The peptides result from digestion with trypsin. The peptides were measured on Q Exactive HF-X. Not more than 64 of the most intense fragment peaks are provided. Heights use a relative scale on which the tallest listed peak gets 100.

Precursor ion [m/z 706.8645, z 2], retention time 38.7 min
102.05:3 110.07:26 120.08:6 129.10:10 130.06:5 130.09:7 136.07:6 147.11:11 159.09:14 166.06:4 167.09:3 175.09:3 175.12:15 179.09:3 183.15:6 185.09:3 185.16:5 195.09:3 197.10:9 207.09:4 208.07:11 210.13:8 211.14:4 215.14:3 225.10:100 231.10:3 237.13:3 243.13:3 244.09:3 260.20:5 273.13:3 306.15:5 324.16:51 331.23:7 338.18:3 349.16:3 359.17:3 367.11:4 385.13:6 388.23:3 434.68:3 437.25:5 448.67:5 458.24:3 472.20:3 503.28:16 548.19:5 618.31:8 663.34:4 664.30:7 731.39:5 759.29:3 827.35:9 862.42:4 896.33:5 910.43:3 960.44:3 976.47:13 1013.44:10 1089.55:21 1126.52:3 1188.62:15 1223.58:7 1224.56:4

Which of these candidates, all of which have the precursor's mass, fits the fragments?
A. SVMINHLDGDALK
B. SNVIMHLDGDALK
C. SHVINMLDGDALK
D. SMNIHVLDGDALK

Option C: SHVINMLDGDALK.

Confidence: 0.99
Ion assignments: y(1) at 147.11, y(2) at 260.20, y(3) at 331.23, y(5) at 503.28, y(6) at 618.31, y(7) at 731.39, y(8) at 862.42, y(9) at 976.47, y(10) at 1089.55, y(11) at 1188.62, y(12)++ at 663.34, b(2) at 225.10, b(3) at 324.16, b(4) at 437.25, b(8) at 910.43, y(1)-H2O at 129.10, y(1)-NH3 at 130.09, b(2)-H2O at 207.09, b(3)-H2O at 306.15, a(2) at 197.10, int HV at 237.13, int GDA at 244.09, int INM at 359.17, int VINM at 458.24, immonium H at 110.07
Probably co-isolated: C[Carbamidomethyl]SHYPNHPLWYTLC[Carbamidomethyl]DR, charge 3, m/z 706.98; its peaks: y(1) at 175.12, b(3) at 385.13, b(4) at 548.19, y(5) at 664.30, b(6) at 759.29, y(7) at 1013.44, y(8) at 1126.52, y(9) at 1223.58